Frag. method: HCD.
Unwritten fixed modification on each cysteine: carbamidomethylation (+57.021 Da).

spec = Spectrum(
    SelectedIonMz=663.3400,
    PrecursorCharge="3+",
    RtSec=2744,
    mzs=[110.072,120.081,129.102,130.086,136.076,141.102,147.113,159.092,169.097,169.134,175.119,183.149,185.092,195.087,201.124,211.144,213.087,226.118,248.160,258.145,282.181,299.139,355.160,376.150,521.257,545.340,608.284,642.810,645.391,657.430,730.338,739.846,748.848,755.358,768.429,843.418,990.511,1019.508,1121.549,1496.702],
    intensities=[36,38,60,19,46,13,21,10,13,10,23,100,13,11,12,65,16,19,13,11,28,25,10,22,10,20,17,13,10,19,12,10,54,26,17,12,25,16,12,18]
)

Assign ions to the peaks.
129.102 y1-H2O; 130.086 y1-NH3; 136.076 imm. Y; 141.102 internal AP-CO; 147.113 y1; 169.097 internal AP; 183.149 a2; 185.092 internal PD-CO; 211.144 b2; 213.087 internal PD; 258.145 y2-H2O; 282.181 b3; 376.150 internal PDY; 642.810 y10^2; 645.391 y5; 739.846 y12-H2O^2; 748.848 y12^2; 990.511 y8; 1121.549 y9; 1496.702 y12

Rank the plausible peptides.
PLAPLPDYMSEEKLQEK (prob. 99%)

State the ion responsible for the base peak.
At m/z 183.149 the ion is a2, which denotes the first 2 residues (PL), charge 1+, minus CO.

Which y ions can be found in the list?
y1, y5, y8, y9, y10 and y12.

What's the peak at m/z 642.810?
That's y10^2 at m/z 642.810, in other words the last 10 residues (YMSEEKLQEK), charge 2+.

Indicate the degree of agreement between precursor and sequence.
Taking 663.3397 as the calculated m/z, the error equals +0.5 ppm.